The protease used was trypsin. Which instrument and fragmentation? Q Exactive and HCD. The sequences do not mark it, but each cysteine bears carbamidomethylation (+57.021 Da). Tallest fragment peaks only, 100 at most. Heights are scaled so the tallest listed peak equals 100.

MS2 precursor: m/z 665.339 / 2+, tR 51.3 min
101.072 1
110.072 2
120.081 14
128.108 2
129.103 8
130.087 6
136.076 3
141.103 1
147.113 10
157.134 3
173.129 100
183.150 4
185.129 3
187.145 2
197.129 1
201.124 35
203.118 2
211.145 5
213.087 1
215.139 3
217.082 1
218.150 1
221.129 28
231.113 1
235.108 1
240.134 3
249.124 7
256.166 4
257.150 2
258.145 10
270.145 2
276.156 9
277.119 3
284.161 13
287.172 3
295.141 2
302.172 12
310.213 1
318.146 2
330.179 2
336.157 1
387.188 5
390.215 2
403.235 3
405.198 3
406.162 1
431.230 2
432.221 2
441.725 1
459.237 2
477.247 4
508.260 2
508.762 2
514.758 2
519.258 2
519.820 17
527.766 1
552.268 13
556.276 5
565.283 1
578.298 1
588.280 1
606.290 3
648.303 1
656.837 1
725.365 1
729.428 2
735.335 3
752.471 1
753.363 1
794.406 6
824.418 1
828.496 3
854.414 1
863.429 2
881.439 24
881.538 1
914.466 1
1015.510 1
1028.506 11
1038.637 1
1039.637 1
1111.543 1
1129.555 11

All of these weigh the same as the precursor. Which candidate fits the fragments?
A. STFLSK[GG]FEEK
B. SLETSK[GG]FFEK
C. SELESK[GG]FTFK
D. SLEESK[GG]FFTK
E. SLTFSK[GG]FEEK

Candidate E: SLTFSK[GG]FEEK. Matches among the b and y ions: 8 for A, 6 for B, 2 for C, 4 for D and 13 for E.

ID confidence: very high
Peak labels:
mz,ion
120.081,immonium F
129.103,y1-H2O
130.087,y1-NH3
147.113,y1
173.129,a2
187.145,internal LT-CO
197.129,internal LT-H2O
201.124,b2
215.139,internal LT
221.129,internal TF-CO
231.113,internal TF-H2O
235.108,internal FS
249.124,internal TF
258.145,y2-H2O
276.156,y2
277.119,internal FE
284.161,b3-H2O
302.172,b3
318.146,internal TFS-H2O
330.179,internal SK[GG]
336.157,internal TFS
387.188,y3-H2O
390.215,internal K[GG]F
405.198,y3
406.162,internal FEE
431.230,b4-H2O
432.221,y6-H2O++
459.237,internal FSK[GG]-H2O
477.247,internal FSK[GG]
514.758,y7++
519.258,internal K[GG]FE
527.766,b8++
552.268,y4
556.276,y8-H2O++
565.283,y8++
578.298,internal TFSK[GG]
606.290,internal SK[GG]FE
648.303,internal K[GG]FEE
794.406,y5
863.429,y6-H2O
881.439,y6
1028.506,y7
1111.543,y8-H2O
1129.555,y8